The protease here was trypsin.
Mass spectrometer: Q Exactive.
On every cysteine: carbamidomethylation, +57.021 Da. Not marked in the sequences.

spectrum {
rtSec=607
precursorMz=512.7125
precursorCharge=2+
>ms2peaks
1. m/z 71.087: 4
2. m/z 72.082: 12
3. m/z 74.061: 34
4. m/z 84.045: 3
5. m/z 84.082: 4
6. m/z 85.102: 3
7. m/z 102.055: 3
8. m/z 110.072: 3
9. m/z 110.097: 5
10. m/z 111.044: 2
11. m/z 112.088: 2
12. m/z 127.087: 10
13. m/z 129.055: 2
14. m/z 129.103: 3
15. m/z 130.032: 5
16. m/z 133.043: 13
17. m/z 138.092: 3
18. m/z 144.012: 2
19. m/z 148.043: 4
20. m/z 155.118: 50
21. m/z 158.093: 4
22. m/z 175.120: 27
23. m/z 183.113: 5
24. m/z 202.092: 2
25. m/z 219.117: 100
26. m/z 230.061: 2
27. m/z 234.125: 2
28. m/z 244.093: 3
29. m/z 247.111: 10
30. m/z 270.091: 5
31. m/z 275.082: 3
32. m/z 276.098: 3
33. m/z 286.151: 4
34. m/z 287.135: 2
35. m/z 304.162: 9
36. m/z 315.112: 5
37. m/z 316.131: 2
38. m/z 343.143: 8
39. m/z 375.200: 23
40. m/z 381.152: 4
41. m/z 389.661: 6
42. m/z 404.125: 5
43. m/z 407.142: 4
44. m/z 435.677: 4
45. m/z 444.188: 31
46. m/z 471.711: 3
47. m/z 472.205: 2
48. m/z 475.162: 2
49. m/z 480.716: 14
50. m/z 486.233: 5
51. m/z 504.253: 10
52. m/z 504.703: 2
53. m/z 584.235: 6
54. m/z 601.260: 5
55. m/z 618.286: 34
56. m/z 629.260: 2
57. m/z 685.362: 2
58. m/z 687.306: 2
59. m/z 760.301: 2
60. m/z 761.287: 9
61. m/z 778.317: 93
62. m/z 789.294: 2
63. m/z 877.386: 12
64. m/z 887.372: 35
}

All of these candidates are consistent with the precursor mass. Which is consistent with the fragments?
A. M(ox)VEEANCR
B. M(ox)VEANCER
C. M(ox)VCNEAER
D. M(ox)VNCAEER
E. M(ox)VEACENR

Choose C, M(ox)VCNEAER.

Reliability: confident, 99%
Peak identities:
72.082,V immonium
84.045,E-H2O immonium
102.055,E immonium
112.088,R-NH3 immonium
133.043,C(cam) immonium
158.093,y1-NH3
175.120,y1
183.113,b2-CH4SO
219.117,a2
244.093,int. NE
247.111,b2
275.082,int. CN
286.151,y2-H2O
287.135,y2-NH3
304.162,y2
343.143,b3-CH4SO
375.200,y3
381.152,y6-NH3²⁺
389.661,y6²⁺
404.125,int. CNE
407.142,b3
475.162,int. CNEA
480.716,p-CH4SO²⁺
486.233,y4-H2O
601.260,y5-NH3
618.286,y5
760.301,y6-H2O
761.287,y6-NH3
778.317,y6
877.386,y7